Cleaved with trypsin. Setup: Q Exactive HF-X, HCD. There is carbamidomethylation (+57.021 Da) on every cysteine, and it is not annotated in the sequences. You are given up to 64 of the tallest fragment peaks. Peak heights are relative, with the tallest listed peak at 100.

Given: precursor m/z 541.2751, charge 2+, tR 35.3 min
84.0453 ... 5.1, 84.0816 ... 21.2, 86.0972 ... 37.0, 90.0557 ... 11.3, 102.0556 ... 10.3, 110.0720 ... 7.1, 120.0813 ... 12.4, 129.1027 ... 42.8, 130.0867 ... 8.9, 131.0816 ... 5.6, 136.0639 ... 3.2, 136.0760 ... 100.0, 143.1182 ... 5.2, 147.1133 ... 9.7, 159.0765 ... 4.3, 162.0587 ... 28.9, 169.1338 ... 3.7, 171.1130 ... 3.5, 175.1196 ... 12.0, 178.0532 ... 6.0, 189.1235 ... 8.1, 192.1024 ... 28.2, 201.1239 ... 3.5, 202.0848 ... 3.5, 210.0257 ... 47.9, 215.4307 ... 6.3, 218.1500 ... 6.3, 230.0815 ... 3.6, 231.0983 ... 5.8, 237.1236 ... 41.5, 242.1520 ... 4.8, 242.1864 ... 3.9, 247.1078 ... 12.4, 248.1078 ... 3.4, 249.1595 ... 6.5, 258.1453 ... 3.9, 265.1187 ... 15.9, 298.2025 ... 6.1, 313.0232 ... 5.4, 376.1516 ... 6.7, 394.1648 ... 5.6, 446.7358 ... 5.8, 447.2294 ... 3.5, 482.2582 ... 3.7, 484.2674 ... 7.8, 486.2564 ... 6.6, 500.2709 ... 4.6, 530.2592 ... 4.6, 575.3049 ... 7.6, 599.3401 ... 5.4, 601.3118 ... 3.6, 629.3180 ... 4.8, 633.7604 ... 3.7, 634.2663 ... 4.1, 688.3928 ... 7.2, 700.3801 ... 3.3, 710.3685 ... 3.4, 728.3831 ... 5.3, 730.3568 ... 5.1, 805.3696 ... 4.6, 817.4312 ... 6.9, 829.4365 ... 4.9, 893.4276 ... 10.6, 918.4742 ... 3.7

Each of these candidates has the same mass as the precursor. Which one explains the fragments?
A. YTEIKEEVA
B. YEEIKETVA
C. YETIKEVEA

Candidate A.

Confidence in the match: 0.99
Matched peaks: y1 (90.0557), y2 (189.1235), y5 (575.3049), y6 (688.3928), y7 (817.4312), y8 (918.4742), b2 (265.1187), b3 (394.1648), b7 (893.4276), y2-H2O (171.1130), b2-H2O (247.1078), b3-H2O (376.1516), a2 (237.1236), internal KEEV (486.2564), internal EIKE (500.2709), imm. E-H2O (84.0453), imm. K-NH3 (84.0816), imm. L/I (86.0972), imm. E (102.0556), imm. Y (136.0760)